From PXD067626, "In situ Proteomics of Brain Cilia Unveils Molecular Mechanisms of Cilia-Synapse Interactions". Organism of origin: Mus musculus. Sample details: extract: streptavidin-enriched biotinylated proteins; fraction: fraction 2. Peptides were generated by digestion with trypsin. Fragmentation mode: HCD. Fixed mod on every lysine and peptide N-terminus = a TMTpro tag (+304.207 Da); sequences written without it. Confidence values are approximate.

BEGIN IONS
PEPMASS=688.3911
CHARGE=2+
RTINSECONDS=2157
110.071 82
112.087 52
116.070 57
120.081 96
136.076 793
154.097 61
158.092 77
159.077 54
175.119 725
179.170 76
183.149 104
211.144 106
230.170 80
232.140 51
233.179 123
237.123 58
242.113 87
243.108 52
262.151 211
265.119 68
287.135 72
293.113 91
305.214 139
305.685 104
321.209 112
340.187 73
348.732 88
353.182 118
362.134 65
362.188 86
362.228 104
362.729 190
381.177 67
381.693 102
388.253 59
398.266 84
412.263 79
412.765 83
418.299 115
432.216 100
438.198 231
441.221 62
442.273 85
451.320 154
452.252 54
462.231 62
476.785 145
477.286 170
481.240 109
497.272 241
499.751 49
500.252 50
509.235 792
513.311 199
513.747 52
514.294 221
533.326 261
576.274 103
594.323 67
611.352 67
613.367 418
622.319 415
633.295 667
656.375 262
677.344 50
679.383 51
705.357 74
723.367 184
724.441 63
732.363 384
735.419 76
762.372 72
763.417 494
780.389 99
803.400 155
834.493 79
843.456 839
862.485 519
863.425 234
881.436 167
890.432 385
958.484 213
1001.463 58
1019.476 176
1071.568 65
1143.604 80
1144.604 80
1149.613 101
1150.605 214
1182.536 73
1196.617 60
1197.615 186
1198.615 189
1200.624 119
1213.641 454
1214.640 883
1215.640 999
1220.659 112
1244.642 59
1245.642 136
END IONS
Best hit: LDTEVPLER (prob. 98%)
Modified residues: only the fixed ones | Molecular formula: C54[13C]7H103N13[15N]2O20 | Calculated monoisotopic mass: 1374.7679 Da | Error: -0.2 ppm | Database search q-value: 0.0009 | Precursor neutral mass: 1374.768 Da | Order not shown by the fragments: T3-E4, P6-E8
Ions assigned:
mz,ion
112.087,imm. R-NH3
158.092,y1-NH3
175.119,y1
287.135,y2-NH3
305.214,cleaved tag
340.187,PLE internal
418.299,b1
497.272,y4-NH3
514.294,y4
533.326,b2
613.367,y5
679.383,parent-H2O++
735.419,a4
763.417,b4
834.493,a5
843.456,y7
862.485,b5
958.484,y8